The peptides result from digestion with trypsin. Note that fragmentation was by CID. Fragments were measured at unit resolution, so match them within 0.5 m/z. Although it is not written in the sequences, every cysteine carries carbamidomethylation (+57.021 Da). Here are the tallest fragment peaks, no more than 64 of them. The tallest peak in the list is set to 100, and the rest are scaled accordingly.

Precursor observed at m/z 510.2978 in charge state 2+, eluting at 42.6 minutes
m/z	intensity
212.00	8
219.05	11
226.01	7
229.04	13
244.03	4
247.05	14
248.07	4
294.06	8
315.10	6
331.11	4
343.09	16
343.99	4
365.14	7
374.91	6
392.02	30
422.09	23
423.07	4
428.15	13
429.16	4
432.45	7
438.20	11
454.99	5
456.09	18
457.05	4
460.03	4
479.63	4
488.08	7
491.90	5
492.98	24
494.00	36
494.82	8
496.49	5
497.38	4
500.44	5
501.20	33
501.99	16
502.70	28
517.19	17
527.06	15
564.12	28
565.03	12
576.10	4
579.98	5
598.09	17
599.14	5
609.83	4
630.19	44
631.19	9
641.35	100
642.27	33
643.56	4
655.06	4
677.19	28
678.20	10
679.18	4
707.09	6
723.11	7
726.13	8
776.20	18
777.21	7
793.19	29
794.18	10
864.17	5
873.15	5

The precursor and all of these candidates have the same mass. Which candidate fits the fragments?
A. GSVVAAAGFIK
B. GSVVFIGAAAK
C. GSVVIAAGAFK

Answer: C, GSVVIAAGAFK.

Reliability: 0.99
Ion assignments:
* 294.06 = y2
* 365.14 = y3
* 422.09 = y4
* 492.98 = y5
* 247.05 = y5(2+)
* 564.12 = y6
* 677.19 = y7
* 776.20 = y8
* 244.03 = b3
* 343.09 = b4
* 456.09 = b5
* 527.06 = b6
* 598.09 = b7
* 655.06 = b8
* 726.13 = b9
* 873.15 = b10
* 226.01 = b3-H2O
* 315.10 = a4
* 438.20 = y9(2+) or b5-H2O
* 501.20 = prec-H2O(2+)
* 423.07 = y4 isotope
* 457.05 = b5 isotope
* 565.03 = y6 isotope
* 599.14 = b7 isotope
* 678.20 = y7 isotope
* 777.21 = y8 isotope